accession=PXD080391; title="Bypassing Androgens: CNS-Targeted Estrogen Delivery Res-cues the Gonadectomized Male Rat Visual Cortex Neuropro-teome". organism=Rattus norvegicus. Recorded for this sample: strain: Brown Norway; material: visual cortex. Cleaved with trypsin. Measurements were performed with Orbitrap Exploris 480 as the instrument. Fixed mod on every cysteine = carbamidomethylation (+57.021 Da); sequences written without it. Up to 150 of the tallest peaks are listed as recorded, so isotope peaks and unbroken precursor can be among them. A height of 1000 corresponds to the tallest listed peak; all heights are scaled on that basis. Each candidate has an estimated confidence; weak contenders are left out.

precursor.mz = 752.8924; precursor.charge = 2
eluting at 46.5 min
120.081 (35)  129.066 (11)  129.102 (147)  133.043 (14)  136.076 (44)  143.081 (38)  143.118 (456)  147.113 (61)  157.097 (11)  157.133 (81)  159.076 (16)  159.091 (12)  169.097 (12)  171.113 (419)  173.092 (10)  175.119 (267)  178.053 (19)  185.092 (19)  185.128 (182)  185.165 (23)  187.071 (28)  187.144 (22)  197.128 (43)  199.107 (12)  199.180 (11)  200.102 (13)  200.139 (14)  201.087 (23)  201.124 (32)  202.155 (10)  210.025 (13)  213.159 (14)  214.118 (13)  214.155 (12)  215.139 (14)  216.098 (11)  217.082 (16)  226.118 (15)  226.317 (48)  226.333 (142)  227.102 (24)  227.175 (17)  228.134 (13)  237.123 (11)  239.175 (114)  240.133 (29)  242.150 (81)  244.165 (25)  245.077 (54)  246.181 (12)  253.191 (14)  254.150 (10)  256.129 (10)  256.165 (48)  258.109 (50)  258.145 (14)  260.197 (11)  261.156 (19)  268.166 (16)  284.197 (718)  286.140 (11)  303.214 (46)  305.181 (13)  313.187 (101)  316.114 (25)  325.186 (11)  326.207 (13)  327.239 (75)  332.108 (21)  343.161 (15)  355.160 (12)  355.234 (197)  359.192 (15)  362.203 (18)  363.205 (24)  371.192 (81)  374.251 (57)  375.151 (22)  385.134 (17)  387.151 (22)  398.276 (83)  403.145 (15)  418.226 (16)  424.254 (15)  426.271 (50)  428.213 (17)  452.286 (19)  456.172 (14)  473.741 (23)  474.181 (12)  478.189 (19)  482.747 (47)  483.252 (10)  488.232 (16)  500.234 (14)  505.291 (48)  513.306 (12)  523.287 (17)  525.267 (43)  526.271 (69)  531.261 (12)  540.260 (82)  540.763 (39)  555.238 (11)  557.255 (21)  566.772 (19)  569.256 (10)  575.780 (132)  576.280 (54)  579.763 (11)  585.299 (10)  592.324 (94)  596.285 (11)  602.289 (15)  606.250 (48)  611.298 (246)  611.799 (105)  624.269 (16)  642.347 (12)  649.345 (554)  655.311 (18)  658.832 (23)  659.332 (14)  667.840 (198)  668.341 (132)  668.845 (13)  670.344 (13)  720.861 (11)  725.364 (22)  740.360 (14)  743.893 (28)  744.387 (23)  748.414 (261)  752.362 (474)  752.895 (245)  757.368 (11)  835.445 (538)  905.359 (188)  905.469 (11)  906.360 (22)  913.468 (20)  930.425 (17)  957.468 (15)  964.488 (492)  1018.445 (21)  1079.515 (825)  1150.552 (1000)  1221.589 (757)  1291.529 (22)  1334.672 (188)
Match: GILAADESVGSMAKR
Match probability: 0.99
Mods: none
Elemental formula: C62H109N19O22S
Precursor mass error: -0.9 ppm
Intensity explained: 78%
Cleavages seen: 13 of 14
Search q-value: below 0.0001
Annotation:
| m/z | ion |
|---|---|
| 129.10 | VG-CO internal |
| 143.08 | AA internal |
| 143.12 | a2 |
| 157.10 | VG internal |
| 157.13 | LA-CO internal |
| 159.08 | AD-CO internal |
| 171.11 | b2 |
| 175.12 | y1 |
| 185.13 | LA internal |
| 187.07 | AD internal |
| 199.18 | IL-CO internal |
| 200.14 | AK internal |
| 217.08 | ES internal |
| 227.18 | IL internal |
| 245.08 | DE internal |
| 256.17 | LAA internal |
| 258.11 | AAD internal |
| 284.20 | b3 |
| 303.21 | y2 |
| 316.11 | ADE internal |
| 327.24 | a4 |
| 332.11 | DES internal |
| 355.23 | b4 |
| 371.19 | LAAD internal |
| 374.25 | y3 |
| 387.15 | AADE internal |
| 398.28 | a5 |
| 403.15 | ADES internal |
| 418.23 | y8(2+) |
| 426.27 | b5 |
| 473.74 | y9-H2O(2+) |
| 482.75 | y9(2+) |
| 483.25 | y9(2+)+i |
| 505.29 | y4 |
| 523.29 | b6-H2O |
| 531.26 | y10-H2O(2+) |
| 540.26 | y10(2+) |
| 540.76 | y10(2+)+i |
| 566.77 | y11-H2O(2+) |
| 575.78 | y11(2+) |
| 576.28 | y11(2+)+i |
| 592.32 | y5 |
| 602.29 | y12-H2O(2+) |
| 611.30 | y12(2+) |
| 611.80 | y12(2+)+i |
| 642.35 | a7 |
| 649.35 | y6 |
| 658.83 | y13-H2O(2+) |
| 659.33 | y13-H2O(2+)+i |
| 667.84 | y13(2+) |
| 668.34 | y13(2+)+i |
| 668.85 | y13(2+)+2i |
| 670.34 | b7 |
| 743.89 | prec-H2O(2+) |
| 748.41 | y7 |
| 752.90 | prec(2+) |
| 757.37 | b8 |
| 835.45 | y8 |
| 913.47 | b10 |
| 964.49 | y9 |
| 1079.52 | y10 |
| 1150.55 | y11 |
| 1221.59 | y12 |
| 1334.67 | y13 |